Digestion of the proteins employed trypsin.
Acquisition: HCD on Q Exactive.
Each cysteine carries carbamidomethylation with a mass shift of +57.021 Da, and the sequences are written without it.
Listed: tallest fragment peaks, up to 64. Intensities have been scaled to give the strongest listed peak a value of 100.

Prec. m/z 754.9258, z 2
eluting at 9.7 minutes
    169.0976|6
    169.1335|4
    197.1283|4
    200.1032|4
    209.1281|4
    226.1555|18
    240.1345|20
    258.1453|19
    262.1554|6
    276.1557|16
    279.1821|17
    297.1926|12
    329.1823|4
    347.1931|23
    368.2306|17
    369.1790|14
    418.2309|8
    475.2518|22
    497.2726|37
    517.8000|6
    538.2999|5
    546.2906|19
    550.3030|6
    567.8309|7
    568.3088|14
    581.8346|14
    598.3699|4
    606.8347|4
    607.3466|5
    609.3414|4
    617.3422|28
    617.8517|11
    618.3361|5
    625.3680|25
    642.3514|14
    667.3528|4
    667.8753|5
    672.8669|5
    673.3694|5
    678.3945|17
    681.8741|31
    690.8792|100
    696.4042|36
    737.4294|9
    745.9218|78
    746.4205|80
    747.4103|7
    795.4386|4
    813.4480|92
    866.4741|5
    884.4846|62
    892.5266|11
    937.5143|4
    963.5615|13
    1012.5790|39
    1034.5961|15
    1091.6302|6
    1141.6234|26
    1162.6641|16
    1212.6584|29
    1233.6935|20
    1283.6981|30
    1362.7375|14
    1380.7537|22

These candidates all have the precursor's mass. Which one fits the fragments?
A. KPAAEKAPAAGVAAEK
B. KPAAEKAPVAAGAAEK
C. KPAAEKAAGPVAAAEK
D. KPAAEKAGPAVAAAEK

Choice B, KPAAEKAPVAAGAAEK. Tally of matched b and y ions: 26 for A, 31 for B, 26 for C and 26 for D.

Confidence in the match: confident
Fragment assignments:
internal-PA 169.0976
internal-PV-CO 169.1335
internal-PV 197.1283
internal-AAG 200.1032
b2-NH3 209.1281
b2 226.1555
internal-PAA 240.1345
y2-H2O 258.1453
y2 276.1557
b3-H2O 279.1821
b3 297.1926
y3-H2O 329.1823
y3 347.1931
b4 368.2306
internal-PAAE 369.1790
y4 418.2309
y5 475.2518
b5 497.2726
b11++ 517.8000
y6 546.2906
internal-PAAEKA 568.3088
b13++ 581.8346
y13++ 606.8347
b6 625.3680
y14++ 642.3514
b15-H2O++ 672.8669
b15-H2O++ isotope 673.3694
b7-H2O 678.3945
b15++ 681.8741
y15++ 690.8792
b7 696.4042
prec-H2O++ 745.9218
prec-NH3++ 746.4205
y9-H2O 795.4386
y9 813.4480
y10-H2O 866.4741
y10 884.4846
b9 892.5266
b10 963.5615
y11 1012.5790
b11 1034.5961
b12 1091.6302
y12 1141.6234
b13 1162.6641
y13 1212.6584
b14 1233.6935
y14 1283.6981
b15 1362.7375
y15 1380.7537